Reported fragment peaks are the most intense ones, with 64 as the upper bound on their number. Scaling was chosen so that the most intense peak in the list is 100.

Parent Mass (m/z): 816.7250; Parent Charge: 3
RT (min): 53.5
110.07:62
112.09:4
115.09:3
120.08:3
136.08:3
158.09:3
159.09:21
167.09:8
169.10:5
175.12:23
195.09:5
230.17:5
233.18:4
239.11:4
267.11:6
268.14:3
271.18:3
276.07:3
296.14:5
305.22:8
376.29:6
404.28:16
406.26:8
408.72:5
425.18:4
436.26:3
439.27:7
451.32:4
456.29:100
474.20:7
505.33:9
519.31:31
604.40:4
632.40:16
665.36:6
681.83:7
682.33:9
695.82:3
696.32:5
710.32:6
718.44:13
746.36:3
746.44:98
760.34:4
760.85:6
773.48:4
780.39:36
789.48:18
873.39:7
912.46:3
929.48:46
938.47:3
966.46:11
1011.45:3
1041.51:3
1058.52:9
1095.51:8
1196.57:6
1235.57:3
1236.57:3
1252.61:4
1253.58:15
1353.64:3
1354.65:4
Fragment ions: y4+ = 456.29, immonium H = 110.07, y8+ = 929.48, b4+ = 780.39, y1+ = 175.12, immonium W = 159.09, b8+ = 1253.58, b5+ = 966.46, y9+ = 1058.52, b2+ = 505.33, b1+ = 406.26, b6+ = 1095.51, int. GH-CO = 167.09, intact tag = 305.22, y4-NH3+ = 439.27, b12-H2O++ = 873.39, int. WETG = 474.20, b10++ M+1 = 760.85, b7+ = 1196.57, int. HE = 267.11, b3+ = 665.36, int. GH = 195.09, int. TGH = 296.14, int. PA = 169.10, b9++ M+1 = 696.32, y11+ = 1252.61, int. HE-CO = 239.11, immonium R-NH3 = 112.09, b10++ = 760.34, int. ETGH = 425.18, y12+ M+1 = 1354.65, y1-NH3+ = 158.09, y12+ = 1353.64, b8-H2O+ M+1 = 1236.57, y8-NH3+ = 912.46, y9-NH3+ = 1041.51, b8-H2O+ = 1235.57, b9++ = 695.82, y2-NH3+ = 271.18, int. C(cam)D = 276.07, immonium F = 120.08
Rank 1: (tmtpro)-TVC(cam)DWETGHEPFNDPALR
Certainty: firm
PTMs: a TMTpro tag on the N-terminus and carbamidomethylation on C3; Elemental formula: C101[13C]7H159N27[15N]2O34S; Theoretical neutral mass: 2447.1500 Da; Share of listed intensity explained: 65%; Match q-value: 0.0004; Source protein: Cytoplasmic FMR1-interacting protein 1 (CYFIP1, Q7L576); Location: 517-534; Measured neutral mass: 2447.153 Da; Order not fixed by the main ion series: P11-D14, P15-L17

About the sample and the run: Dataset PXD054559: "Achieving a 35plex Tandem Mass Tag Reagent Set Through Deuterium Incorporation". The sample material stems from Homo sapiens. Recorded for this sample: material: cells. For digestion, trypsin was used. Fragmentation type: HCD.